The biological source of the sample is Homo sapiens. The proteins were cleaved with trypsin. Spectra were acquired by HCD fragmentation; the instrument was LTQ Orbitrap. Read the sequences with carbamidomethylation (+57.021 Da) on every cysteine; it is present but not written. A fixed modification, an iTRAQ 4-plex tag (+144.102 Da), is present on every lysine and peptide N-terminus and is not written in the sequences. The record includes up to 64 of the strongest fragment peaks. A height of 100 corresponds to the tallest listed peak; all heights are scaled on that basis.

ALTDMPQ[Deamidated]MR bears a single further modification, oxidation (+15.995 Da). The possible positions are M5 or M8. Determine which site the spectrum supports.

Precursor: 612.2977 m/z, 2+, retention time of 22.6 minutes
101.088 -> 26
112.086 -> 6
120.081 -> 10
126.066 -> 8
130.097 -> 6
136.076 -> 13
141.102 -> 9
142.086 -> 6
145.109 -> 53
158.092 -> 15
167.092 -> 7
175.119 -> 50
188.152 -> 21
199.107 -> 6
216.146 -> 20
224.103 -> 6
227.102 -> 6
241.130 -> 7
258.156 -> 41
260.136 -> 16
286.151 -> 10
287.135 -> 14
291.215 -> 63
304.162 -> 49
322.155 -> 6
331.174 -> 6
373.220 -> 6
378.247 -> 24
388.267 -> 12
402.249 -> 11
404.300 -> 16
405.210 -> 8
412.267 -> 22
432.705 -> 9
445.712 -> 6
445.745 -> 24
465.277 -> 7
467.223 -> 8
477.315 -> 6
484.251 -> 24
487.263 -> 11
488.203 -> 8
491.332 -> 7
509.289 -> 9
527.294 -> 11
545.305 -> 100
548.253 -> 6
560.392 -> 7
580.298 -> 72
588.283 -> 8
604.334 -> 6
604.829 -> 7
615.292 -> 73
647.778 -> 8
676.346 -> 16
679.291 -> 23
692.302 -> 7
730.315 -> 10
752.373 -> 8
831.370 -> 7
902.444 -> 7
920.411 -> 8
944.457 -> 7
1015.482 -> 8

Fits M8, not M5: y4 at 548.253, b5 at 676.346 and b7 at 902.444. The peptide is ALTDMPQ[Deamidated]M[Oxidation]R, with the modification on M8.

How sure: 98%
Marked peaks:
mz,ion
175.119,y1
322.155,y2
548.253,y4
679.291,y5
216.146,b1
545.305,b4
676.346,b5
902.444,b7
158.092,y1-17
258.156,y2-64
484.251,y4-64
615.292,y5-64
730.315,y6-64
831.370,y7-64
944.457,y8-64
412.267,b3-18
527.294,b4-18
188.152,a1
580.298,precursor-64^2
112.086,Imm-R-17
145.109,cleaved tag